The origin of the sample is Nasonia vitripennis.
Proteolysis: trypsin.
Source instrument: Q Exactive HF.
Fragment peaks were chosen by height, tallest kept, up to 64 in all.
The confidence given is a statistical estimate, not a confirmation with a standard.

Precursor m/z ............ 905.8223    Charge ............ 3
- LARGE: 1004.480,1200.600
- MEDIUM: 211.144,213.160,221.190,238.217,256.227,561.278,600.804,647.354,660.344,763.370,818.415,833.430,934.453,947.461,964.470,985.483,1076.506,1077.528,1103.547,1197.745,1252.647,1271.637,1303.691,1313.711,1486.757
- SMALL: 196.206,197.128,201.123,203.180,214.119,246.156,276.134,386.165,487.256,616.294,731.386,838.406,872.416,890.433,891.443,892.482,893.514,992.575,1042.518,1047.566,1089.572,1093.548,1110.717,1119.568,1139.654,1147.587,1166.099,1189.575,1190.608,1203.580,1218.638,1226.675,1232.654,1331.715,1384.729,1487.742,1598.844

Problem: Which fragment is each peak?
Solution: {"213.160": "b2", "246.156": "y2", "487.256": "PIFE internal", "561.278": "y4", "600.804": "y11(2+)", "616.294": "PIFEE internal", "660.344": "y5", "731.386": "y6", "763.370": "PIFEEF internal", "818.415": "y7", "947.461": "y8", "1004.480": "y9", "1103.547": "y10", "1200.600": "y11", "1218.638": "b10", "1271.637": "y12", "1313.711": "b11-H2O", "1331.715": "b11", "1384.729": "y13"}

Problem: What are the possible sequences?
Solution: IVPIFEEFKDLLAPVGESAVWEAR, probability 99%